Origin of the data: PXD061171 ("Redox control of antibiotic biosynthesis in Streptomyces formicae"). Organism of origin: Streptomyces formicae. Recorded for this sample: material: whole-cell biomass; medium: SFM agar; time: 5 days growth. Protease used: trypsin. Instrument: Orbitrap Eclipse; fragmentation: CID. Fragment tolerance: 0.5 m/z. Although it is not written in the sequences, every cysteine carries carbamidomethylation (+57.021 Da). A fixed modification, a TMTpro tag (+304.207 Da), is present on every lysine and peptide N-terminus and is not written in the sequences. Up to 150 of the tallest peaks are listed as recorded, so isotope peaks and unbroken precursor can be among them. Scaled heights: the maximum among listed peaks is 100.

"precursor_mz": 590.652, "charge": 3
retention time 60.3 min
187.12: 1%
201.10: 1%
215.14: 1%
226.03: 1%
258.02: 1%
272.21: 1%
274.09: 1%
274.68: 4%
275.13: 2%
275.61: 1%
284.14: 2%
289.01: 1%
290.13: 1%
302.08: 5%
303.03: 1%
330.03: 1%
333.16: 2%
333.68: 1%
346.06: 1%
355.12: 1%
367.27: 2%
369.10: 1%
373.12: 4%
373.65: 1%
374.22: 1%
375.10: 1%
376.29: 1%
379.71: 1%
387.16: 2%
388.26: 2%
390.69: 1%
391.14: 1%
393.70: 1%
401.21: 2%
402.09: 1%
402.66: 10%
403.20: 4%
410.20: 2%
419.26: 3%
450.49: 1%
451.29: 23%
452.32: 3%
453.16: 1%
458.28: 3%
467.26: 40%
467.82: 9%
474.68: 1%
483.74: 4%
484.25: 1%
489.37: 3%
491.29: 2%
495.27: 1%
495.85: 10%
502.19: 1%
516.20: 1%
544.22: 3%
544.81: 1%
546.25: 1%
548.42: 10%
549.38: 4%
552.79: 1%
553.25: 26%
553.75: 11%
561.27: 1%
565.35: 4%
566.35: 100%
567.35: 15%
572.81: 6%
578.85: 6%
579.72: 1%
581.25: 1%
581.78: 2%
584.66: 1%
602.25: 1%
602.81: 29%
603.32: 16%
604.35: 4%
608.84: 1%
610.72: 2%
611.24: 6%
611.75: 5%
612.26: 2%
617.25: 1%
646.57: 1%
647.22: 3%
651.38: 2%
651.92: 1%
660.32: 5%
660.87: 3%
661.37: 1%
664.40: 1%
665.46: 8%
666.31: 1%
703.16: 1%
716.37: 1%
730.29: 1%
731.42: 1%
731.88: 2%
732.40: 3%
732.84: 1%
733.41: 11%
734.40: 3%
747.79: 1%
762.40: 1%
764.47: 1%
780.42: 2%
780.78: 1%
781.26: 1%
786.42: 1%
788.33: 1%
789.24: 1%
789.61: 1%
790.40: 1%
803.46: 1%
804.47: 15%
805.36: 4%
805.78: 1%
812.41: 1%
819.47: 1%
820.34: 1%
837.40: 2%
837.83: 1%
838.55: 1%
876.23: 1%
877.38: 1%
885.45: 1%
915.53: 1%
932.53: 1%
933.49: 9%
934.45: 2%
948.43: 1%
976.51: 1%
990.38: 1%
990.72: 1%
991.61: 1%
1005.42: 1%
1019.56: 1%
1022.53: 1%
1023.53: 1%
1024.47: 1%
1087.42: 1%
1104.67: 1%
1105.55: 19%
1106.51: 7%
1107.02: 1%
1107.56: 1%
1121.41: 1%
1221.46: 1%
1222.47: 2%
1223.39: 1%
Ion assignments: 451.29 = y1, 566.35 = y2, 665.46 = y3, 837.40 = y5, 419.26 = y5++, 483.74 = y6++, 489.37 = b2, 733.41 = b4, 804.47 = b5, 402.66 = b5++, 933.49 = b6, 467.26 = b6++, 495.85 = b7++, 1105.55 = b8, 553.25 = b8++, 602.81 = b9++, 660.32 = b10++, 548.42 = y2-H2O, 458.28 = b6-H2O++, 544.22 = b8-H2O++, 452.32 = y1 13C, 567.35 = y2 13C, 666.31 = y3 13C, 734.40 = b4 13C, 805.36 = b5 13C, 934.45 = b6 13C, 1106.51 = b8 13C
Top hit: ALDEAEGDVDK
How sure: 99%
Competing matches: none found
Cleavages seen: 8 of 10 | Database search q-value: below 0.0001 | Source protein: Elongation factor Ts (tsf, A0A291QGI1) | Position in protein: 26-36 | Precursor neutral mass: 1768.934 Da